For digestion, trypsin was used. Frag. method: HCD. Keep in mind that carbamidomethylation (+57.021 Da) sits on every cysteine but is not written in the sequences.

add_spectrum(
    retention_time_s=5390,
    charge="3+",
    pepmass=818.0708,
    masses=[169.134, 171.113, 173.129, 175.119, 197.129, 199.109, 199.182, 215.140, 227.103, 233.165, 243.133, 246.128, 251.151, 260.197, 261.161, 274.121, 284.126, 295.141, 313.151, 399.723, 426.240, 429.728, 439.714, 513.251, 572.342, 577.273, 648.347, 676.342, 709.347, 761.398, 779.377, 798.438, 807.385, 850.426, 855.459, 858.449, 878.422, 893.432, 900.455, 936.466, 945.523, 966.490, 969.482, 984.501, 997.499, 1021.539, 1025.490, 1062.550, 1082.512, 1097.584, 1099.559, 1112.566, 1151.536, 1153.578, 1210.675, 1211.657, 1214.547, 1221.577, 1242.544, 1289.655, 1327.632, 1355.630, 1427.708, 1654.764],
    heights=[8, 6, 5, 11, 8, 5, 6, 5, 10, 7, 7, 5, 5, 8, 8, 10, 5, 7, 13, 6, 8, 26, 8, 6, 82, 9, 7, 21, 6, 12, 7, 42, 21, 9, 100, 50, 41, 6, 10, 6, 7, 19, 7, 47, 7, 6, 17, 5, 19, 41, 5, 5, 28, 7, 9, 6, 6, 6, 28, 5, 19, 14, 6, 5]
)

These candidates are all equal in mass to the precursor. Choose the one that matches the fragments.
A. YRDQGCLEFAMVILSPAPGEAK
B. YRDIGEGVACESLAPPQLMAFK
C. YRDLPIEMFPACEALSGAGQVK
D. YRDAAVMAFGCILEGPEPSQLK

Answer: D
b and y ions matched in the spectrum: 0 for A, 0 for B, 0 for C and 19 for D.

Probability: 99%
Peak annotations:
m/z 171.113: int. AV
m/z 199.109: int. PE-CO
m/z 215.140: int. LE-CO
m/z 227.103: int. PE
m/z 243.133: int. LE
m/z 246.128: int. CI-CO
m/z 260.197: y2
m/z 274.121: int. CI
m/z 284.126: int. EGP
m/z 295.141: int. PSQ-H2O
m/z 313.151: int. PSQ
m/z 399.723: y7 2+
m/z 439.714: b8 2+
m/z 513.251: b9 2+
m/z 572.342: y5
m/z 577.273: b5
m/z 648.347: a6
m/z 676.342: b6
m/z 798.438: y7
m/z 807.385: b7
m/z 850.426: a8
m/z 855.459: y8
m/z 878.422: b8
m/z 966.490: y9-H2O
m/z 984.501: y9
m/z 997.499: a9
m/z 1025.490: b9
m/z 1082.512: b10
m/z 1097.584: y10
m/z 1210.675: y11
m/z 1214.547: a11
m/z 1242.544: b11
m/z 1327.632: a12
m/z 1355.630: b12
m/z 1654.764: b15